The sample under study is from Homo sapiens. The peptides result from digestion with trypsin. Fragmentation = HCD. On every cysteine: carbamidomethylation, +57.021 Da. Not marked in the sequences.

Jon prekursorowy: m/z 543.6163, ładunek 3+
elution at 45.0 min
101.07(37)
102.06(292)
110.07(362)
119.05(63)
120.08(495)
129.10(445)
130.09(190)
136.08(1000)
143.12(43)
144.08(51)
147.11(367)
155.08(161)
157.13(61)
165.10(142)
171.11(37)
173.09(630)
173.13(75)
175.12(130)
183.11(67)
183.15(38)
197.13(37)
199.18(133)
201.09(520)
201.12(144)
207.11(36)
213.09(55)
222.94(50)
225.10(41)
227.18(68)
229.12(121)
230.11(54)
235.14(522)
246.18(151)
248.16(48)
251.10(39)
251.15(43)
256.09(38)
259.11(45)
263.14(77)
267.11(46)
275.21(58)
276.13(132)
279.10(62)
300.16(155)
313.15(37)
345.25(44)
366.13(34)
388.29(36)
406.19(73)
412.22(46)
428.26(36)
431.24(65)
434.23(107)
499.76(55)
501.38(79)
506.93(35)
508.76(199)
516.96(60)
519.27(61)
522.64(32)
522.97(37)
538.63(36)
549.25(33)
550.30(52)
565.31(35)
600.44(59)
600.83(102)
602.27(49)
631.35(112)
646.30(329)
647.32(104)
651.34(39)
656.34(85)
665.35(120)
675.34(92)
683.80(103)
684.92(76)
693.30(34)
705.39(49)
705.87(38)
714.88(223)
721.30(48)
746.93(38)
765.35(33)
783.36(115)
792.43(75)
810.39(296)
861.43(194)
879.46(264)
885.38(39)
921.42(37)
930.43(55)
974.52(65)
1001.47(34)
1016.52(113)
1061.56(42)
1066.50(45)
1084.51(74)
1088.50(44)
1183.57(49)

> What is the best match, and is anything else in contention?
AEVEALHSSGMTAVVK (0.99)

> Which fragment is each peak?
102.06 [imm. E] | 110.07 [imm. H] | 129.10 [y(1)-H2O] | 130.09 [y(1)-NH3] | 147.11 [y(1)] | 173.09 [a(2)] | 173.13 [y(3)^2] | 201.09 [b(2)] | 246.18 [y(2)] | 300.16 [b(3)] | 345.25 [y(3)] | 499.76 [y(10)-H2O^2] | 508.76 [y(10)^2] | 565.31 [y(11)^2] | 600.83 [y(12)^2] | 631.35 [y(6)-NH3] | 656.34 [y(13)-H2O^2] | 665.35 [y(13)^2] | 705.39 [y(7)] | 705.87 [y(14)-H2O^2] | 714.88 [y(14)^2] | 792.43 [y(8)] | 879.46 [y(9)] | 1016.52 [y(10)]
Another precursor seems to contribute: LADMHSTEISLQQR [z=3] - 175.12 [y(1)] | 431.24 [y(3)] | 885.38 [b(8)] | 974.52 [y(8)] | 1061.56 [y(9)]